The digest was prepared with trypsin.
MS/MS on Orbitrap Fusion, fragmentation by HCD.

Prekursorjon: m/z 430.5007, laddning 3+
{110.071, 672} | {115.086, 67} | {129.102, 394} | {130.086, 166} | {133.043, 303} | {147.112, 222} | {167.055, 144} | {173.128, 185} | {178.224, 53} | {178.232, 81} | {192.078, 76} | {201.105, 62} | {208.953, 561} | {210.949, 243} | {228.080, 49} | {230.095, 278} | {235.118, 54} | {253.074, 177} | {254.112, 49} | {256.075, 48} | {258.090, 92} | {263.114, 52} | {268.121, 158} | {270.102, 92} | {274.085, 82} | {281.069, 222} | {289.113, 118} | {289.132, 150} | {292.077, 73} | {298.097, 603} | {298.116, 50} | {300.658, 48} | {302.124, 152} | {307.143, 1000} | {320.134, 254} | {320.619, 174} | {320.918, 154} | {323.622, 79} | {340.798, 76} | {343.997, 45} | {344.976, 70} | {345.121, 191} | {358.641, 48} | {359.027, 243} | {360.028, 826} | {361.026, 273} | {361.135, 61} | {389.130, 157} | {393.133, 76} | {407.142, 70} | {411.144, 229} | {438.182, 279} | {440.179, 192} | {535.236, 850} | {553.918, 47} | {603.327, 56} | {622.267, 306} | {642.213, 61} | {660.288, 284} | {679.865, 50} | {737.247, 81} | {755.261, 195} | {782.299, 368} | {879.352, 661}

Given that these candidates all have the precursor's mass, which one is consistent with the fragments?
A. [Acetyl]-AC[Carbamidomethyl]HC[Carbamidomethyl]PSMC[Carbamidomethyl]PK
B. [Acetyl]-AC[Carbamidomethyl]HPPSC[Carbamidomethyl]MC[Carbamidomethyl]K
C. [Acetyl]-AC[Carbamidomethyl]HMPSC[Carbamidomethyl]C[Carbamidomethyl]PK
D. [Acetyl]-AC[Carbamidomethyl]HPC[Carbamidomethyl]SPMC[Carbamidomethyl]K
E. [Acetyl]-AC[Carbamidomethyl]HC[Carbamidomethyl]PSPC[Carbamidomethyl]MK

[Acetyl]-AC[Carbamidomethyl]HPC[Carbamidomethyl]SPMC[Carbamidomethyl]K, option D. How many b and y ions match? 9 for A, 8 for B, 5 for C, 12 for D and 10 for E.

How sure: fairly confident
Peak assignments:
110.071  H immonium
129.102  y1-H2O
130.086  y1-NH3
133.043  C(cam) immonium
147.112  y1
230.095  int PC[Carbamidomethyl]-CO
235.118  int HP
256.075  b2-H2O
258.090  int PC[Carbamidomethyl]
268.121  y4 2+
270.102  int C[Carbamidomethyl]H-CO
274.085  b2
289.132  y2-H2O
292.077  int MC[Carbamidomethyl]
298.097  int C[Carbamidomethyl]H
307.143  y2
345.121  int PC[Carbamidomethyl]S
389.130  int PMC[Carbamidomethyl]
393.133  b3-H2O
411.144  b3
438.182  y3
440.179  y7 2+
535.236  y4
622.267  y5
737.247  b6-H2O
755.261  b6
782.299  y6
879.352  y7